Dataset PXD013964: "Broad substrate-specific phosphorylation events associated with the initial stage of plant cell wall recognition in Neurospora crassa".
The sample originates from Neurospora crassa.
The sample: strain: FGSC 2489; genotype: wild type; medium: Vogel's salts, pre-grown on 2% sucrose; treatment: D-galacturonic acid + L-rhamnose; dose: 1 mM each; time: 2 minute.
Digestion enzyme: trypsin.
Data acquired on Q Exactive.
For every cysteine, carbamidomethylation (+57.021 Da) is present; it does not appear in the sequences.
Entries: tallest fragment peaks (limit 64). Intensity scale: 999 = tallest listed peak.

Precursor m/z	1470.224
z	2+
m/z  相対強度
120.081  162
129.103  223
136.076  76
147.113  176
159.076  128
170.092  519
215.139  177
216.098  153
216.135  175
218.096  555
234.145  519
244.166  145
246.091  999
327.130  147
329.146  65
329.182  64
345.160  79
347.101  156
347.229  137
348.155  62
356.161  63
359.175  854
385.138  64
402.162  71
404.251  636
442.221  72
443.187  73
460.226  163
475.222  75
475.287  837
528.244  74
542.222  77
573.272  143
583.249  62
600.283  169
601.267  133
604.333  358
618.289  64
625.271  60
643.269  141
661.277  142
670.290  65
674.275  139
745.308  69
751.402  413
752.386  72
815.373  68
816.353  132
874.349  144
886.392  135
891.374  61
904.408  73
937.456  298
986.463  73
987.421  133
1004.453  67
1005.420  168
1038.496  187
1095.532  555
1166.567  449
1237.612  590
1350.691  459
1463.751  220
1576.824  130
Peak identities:
- 246.091: b2
- 359.175: b3
- 475.287: y5
- 404.251: y4
- 1237.612: y13
- 218.096: a2
- 1095.532: y11
- 234.145: y2
- 1350.691: y14
- 1166.567: y12
- 751.402: y7
- 604.333: y6
- 937.456: y9
- 129.103: y1-H2O
- 1038.496: y10
- 215.139: IT internal
- 147.113: y1
- 216.135: y2-H2O
- 600.283: b6-H2O
- 460.226: b4
- 120.081: imm F
- 347.101: ADC internal
- 216.098: SQ internal
- 347.229: y3
- 601.267: b6-NH3
- 816.353: b8-NH3
- 159.076: TG internal
- 345.160: CAI internal
- 904.408: b9
- 402.162: SQAD internal
- 815.373: b8-H2O
- 618.289: b6
- 329.182: AGIS internal
- 348.155: FEA internal
Top candidate: NMITGTSQADCAILIIAAGTGEFEAGISK - 99%
Monoisotopic mass: 2938.4416 Da; Cleavages seen: 18 of 28; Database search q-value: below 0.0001; Order taken from the database: N1-M2, G5-T6, S7-A9, D10-I15, G21-E22